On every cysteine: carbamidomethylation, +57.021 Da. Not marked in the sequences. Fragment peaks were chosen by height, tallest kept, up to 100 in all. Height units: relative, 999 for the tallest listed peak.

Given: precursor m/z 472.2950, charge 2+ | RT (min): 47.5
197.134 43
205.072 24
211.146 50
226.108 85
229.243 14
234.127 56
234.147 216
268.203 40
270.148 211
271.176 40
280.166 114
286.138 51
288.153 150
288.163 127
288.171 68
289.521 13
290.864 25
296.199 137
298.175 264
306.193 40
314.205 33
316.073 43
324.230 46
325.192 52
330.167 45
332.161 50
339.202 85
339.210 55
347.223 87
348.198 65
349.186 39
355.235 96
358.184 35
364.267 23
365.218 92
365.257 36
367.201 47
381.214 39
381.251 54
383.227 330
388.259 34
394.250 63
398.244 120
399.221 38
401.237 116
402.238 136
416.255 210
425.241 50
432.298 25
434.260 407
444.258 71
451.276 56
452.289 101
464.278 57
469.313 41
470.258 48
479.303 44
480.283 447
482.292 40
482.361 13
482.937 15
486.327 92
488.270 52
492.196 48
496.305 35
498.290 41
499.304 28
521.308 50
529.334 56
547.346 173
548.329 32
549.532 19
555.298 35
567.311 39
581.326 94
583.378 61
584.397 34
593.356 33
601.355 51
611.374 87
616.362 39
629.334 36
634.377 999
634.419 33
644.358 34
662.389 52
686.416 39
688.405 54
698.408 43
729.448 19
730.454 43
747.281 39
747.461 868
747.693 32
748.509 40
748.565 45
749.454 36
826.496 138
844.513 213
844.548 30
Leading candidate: VPLSISISK - confident
Elemental formula: C43H78N10O13
Monoisotopic mass: 942.5750 Da
Explained intensity: 45%
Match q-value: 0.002
Precursor neutral mass: 942.575 Da
Residues the ladder does not order: S6-I7, S8-K9
Matched peaks: y2 234.147, y4 434.260, y5 547.346, y6 634.377, y7 747.461, y8 844.513, y5-H2O 529.334, y6-H2O 616.362, y7-H2O 729.448, y8-H2O 826.496, internal PLS-H2O 280.166, internal SIS 288.153, internal LSI-H2O 296.199, internal PLS 298.175, internal LSI 314.205, internal LSIS 401.237, internal PLSIS 498.290, internal PLSISI 611.374

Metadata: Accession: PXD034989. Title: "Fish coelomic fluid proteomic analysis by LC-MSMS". The protein sample was treated with trypsin for digestion. The measurements were made on timsTOF Pro.